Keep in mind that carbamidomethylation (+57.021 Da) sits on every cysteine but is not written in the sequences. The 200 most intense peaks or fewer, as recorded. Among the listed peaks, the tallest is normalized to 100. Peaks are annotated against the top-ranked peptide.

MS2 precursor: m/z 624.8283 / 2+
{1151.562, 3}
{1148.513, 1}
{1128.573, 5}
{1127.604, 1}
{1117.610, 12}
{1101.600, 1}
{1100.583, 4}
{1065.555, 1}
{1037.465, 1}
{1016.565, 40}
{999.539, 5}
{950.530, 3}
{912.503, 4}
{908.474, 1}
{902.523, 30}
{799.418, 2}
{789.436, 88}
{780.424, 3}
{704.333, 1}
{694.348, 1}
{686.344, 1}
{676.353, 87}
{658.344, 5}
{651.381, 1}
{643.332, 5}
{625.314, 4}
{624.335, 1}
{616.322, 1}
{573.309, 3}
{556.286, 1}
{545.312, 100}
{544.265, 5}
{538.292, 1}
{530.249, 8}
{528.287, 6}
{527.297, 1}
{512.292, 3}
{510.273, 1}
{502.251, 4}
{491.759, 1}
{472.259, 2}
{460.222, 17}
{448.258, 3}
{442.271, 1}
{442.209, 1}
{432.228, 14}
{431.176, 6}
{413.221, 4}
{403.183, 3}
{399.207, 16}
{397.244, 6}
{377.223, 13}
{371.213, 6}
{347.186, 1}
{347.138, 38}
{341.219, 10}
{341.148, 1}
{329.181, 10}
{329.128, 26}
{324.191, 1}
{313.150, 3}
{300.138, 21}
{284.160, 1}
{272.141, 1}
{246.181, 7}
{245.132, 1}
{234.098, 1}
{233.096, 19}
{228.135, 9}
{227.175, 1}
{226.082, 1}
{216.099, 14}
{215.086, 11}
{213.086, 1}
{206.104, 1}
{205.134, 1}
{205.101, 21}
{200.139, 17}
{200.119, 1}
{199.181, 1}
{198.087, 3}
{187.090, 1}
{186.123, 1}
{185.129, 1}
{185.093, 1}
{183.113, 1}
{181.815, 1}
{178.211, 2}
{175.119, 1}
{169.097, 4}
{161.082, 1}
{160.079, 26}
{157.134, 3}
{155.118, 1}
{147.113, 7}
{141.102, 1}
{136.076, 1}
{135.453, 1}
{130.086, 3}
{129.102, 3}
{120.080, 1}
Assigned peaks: 147.11 (y_1 +K) | 246.18 (y_2 +V) | 377.22 (y_3 +M) | 448.26 (y_4 +A) | 545.31 (y_5 +P) | 676.35 (y_6 +M) | 789.44 (y_7 +I) | 902.52 (y_8 +L) | 1016.57 (y_9 +N) | 1117.61 (y_10 +T) | 233.10 (b_2 +MT) | 347.14 (b_3 +N) | 460.22 (b_4 +L) | 573.31 (b_5 +I) | 129.10 (y_1-H2O) | 130.09 (y_1-NH3) | 528.29 (y_5-NH3) | 999.54 (y_9-NH3) | 1100.58 (y_10-NH3) | 215.09 (b_2-H2O) | 329.13 (b_3-H2O) | 442.21 (b_4-H2O) | 556.29 (b_5-NH3) | 686.34 (b_6-H2O) | 205.10 (a_2) | 432.23 (a_4) | 616.32 (prec-NH3++) | 141.10 (internal-PA-CO) | 169.10 (internal-PA) | 198.09 (internal-TN-H2O) | 199.18 (internal-LI-CO) | 200.14 (internal-NL-CO) | 216.10 (internal-TN) | 227.18 (internal-LI) | 228.14 (internal-NL) | 245.13 (internal-IM) | 300.14 (internal-MPA) | 329.18 (internal-TNL) | 341.22 (internal-NLI) | 399.21 (internal-PAMV) | 413.22 (internal-IMPA) | 431.18 (internal-MPAM) | 472.26 (internal-NLIM) | 206.10 (a_2 M+1) | 234.10 (b_2 M+1)
Peptide call: MTNLIMPAMVK
Confidence in the match: very high, 99%
Modifications: none
Share of listed intensity explained: 84%
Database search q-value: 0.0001
Protein: Very-long-chain 3-oxoacyl-CoA reductase (LOC113494127, A0A7E5VIC9)
Protein positions: 166-176

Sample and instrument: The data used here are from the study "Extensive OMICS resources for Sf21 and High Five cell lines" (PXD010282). Species listed for the study: Spodoptera frugiperda and Trichoplusia ni. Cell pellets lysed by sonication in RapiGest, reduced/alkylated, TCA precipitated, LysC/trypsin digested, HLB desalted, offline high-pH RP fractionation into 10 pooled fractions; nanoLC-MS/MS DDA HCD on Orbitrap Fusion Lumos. Conditions of this sample: strain: High Five; material: cells; extract: tryptic peptides, high pH reversed-phase prefractionated; method: MaxQuant Andromeda peak list, HCD FTMS. The digesting enzyme was trypsin. Fragment m/z values are singly charged equivalents where a charge could be assigned, and as recorded otherwise.